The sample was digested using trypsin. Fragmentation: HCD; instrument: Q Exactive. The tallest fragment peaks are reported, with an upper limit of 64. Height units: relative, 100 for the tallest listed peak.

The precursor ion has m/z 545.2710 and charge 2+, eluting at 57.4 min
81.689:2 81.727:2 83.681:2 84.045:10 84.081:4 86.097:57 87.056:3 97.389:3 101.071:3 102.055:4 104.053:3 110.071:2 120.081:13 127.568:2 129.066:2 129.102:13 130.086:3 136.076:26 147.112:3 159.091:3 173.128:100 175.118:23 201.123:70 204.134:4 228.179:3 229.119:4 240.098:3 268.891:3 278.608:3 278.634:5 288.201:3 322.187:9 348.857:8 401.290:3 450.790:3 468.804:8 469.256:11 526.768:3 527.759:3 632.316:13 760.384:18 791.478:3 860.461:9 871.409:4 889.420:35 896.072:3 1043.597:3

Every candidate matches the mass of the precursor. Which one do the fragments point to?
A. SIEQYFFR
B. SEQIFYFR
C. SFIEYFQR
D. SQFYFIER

A; SIEQYFFR. Matched b and y ions by option: 7 for A, 3 for B, 1 for C and 1 for D.

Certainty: firm
Explained peaks:
* 84.045 = immonium E-H2O
* 86.097 = immonium L/I
* 101.071 = immonium Q
* 102.055 = immonium E
* 120.081 = immonium F
* 136.076 = immonium Y
* 173.128 = a2
* 175.118 = y1
* 201.123 = b2
* 322.187 = y2
* 469.256 = y3
* 632.316 = y4
* 760.384 = y5
* 871.409 = y6-H2O
* 889.420 = y6